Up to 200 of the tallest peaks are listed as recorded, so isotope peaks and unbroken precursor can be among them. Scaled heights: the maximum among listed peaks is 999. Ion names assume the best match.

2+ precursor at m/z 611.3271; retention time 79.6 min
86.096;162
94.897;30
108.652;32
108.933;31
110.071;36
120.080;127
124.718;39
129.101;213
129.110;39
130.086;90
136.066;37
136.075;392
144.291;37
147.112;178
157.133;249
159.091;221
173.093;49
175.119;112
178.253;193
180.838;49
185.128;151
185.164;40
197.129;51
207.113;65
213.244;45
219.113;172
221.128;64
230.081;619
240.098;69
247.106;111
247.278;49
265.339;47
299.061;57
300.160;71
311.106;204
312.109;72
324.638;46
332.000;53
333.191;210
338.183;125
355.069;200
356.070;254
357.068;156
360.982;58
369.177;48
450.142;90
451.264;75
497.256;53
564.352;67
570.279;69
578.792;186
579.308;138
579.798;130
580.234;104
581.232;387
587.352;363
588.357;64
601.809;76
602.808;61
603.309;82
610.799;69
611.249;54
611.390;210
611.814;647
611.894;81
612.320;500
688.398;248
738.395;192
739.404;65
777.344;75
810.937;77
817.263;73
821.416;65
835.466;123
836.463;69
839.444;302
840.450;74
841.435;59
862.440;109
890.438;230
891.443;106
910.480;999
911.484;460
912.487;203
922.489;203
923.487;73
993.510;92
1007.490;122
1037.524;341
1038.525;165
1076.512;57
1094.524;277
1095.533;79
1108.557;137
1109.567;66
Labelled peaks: y1+ = 175.119 | y5+ = 587.352 | y6+ = 688.398 | y7+ = 835.466 | y8+ = 922.489 | y9+ = 1037.524 | y10+ = 1108.557 | b2+ = 185.128 | b4-H2O+ = 369.177 | a2+ = 157.133 | immonium L/I = 86.096 | immonium F = 120.080 | y5+ isotope = 588.357 | y7+ isotope = 836.463 | y8+ isotope = 923.487 | y9+ isotope = 1038.525 | y10+ isotope = 1109.567
Putative peptide: LADSFTPTLTR - 99%
PTMs: none | Chemical formula: C54H88N14O18 | Theoretical neutral mass: 1220.6401 Da | Precursor mass error: -0.4 ppm | Intensity explained: 19% | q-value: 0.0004 | Residues the ladder does not order: P7-T10

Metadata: Experimental condition: organism: Saccharomyces cerevisiae. Digestion was done with trypsin. For these spectra the fragmentation method was HCD.